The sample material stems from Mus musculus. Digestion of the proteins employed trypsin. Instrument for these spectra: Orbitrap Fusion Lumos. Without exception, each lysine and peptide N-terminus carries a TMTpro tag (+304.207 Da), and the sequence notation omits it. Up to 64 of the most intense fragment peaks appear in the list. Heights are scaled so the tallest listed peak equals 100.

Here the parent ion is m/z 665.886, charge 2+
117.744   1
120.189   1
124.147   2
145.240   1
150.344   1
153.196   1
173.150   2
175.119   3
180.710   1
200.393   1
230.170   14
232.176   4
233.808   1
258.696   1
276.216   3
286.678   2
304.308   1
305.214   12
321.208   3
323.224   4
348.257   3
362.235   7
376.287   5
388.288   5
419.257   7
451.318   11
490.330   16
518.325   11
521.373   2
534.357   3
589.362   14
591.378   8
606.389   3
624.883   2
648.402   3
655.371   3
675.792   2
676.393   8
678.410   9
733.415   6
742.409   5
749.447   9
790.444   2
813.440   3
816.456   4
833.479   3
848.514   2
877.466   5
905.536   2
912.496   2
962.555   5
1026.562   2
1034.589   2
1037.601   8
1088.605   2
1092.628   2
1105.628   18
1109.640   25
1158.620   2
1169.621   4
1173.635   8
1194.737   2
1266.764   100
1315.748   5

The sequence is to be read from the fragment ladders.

Precursor (2+) at m/z 665.886: neutral mass 1329.757 Da.

y series read C-terminus first; origin at water plus a proton (19.018):
y1 451.318: +432.300 = K(+304.21)
y3 655.371: +204.053 = a mass that would fit C + T, or G + M(+15.99)
y4 742.409: +87.038 = S
y5 813.440: +71.031 = A
How far from the last y ion to MH+? 517.32 = a mass that would fit G + R, or N + V, after taking off the terminal +304.21

b ladder as read from the N-terminus, with a proton (1.007) as the base:
b1 362.235: +361.228 = G with the terminal +304.21
b2 419.257: +57.022 = G
b3 518.325: +99.068 = V
b4 589.362: +71.037 = A
b5 676.393: +87.031 = S
b6 733.415: +57.022 = G
Gap from the last b ion to MH+ - H2O: 579.34 = a mass that would fit K(+304.21) + M(+15.99)

Across the two ladders, b 733.415 to the complement of y 451.318: 147.04 = M(+15.99)

The peptide that matches is GGVASGM[Oxidation]K, with a calculated mass of 1329.757 Da.

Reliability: confident
Ion assignments:
305.214	tag ion
362.235	b1
419.257	b2
451.318	y1
490.330	a3
518.325	b3
534.357	y2-64
589.362	b4
591.378	y3-64
648.402	a5
655.371	y3
676.393	b5
678.410	y4-64
733.415	b6
742.409	y4
749.447	y5-64
813.440	y5
816.456	b7-64
848.514	y6-64
905.536	y7-64